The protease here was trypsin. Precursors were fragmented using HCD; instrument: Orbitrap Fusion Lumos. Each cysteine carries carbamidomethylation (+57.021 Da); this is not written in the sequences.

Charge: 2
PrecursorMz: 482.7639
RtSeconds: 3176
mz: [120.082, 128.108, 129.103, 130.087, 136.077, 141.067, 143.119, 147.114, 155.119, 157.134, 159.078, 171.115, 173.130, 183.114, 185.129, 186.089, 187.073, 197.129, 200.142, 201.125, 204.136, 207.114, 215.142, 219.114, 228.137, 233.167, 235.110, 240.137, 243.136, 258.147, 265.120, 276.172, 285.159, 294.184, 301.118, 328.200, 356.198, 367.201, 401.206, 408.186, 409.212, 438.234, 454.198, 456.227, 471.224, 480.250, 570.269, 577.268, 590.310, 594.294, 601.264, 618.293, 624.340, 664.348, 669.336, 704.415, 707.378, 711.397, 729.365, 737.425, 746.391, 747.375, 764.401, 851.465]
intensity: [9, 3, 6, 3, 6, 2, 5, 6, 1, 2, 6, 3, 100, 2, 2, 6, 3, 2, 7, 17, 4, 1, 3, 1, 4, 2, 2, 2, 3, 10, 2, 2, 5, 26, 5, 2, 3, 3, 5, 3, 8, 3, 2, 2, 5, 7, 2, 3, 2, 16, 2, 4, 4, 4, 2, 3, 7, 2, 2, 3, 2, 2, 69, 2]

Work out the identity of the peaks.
{"Imm-F": 120.08, "y1-H2O": 129.10, "y1-NH3": 130.09, "internal LG-CO": 143.12, "y1": 147.11, "internal AD-CO": 159.08, "internal LG": 171.12, "a2": 173.13, "b2-H2O": 183.11, "internal NA": 186.09, "internal AD": 187.07, "internal LN-CO": 200.14, "b2": 201.13, "internal LN": 228.14, "b3-H2O": 240.14, "b3": 258.15, "y2-H2O": 276.17, "internal GLN": 285.16, "y2": 294.18, "internal NAD": 301.12, "internal GLNA": 356.20, "y3": 409.21, "y4": 480.25, "y5-NH3": 577.27, "y5": 594.29, "y6": 707.38, "y7-H2O": 746.39, "y7-NH3": 747.38, "y7": 764.40}

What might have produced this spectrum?
SLGLNADFK [0.99]

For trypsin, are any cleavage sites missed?
There are none.

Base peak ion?
Identity of m/z 173.130: a2 - the first 2 residues (SL), charge 1+, minus CO.

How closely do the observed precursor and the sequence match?
Using the theoretical m/z of 482.7585, one obtains an error of +11.1 ppm.